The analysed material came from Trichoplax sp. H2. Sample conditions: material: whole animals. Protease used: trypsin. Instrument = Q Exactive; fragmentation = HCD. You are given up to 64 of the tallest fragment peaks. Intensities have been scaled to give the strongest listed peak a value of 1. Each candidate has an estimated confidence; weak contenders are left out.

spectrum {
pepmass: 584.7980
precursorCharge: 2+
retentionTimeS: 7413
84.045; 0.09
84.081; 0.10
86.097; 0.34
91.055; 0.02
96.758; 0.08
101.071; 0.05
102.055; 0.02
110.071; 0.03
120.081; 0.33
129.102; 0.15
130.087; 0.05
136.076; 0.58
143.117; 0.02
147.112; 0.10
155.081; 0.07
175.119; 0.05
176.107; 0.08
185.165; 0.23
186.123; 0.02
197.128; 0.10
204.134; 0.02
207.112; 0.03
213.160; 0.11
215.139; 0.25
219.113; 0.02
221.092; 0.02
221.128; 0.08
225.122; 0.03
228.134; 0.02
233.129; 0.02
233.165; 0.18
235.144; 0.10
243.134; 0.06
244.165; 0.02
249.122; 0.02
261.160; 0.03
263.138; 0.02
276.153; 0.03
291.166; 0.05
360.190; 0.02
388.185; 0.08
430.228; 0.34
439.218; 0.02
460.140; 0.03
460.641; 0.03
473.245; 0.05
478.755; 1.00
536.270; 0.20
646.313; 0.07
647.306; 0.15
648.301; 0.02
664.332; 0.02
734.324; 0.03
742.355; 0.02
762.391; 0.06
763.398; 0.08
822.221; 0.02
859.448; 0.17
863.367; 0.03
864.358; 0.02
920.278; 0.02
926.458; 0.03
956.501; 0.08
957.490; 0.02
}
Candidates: {"ELYVQPYEK": "99%"}
Explained intensity: 40%
Protein match: Terpene cyclase/mutase family member (TRIADDRAFT_22852, B3RQW9)
Location: 253-261
What each peak is:
84.045: imm(E-H2O)
84.081: imm(K-NH3)
86.097: imm(L/I)
101.071: imm(Q)
102.055: a_1
129.102: y_1-H2O
130.087: y_1-NH3
136.076: imm(Y)
147.112: y_1
215.139: a_2
225.122: b_2-H2O
243.134: b_2
276.153: y_2
388.185: b_3-H2O
439.218: y_3
536.270: y_4
646.313: y_5-H2O
647.306: y_5-NH3
664.332: y_5
763.398: y_6
926.458: y_7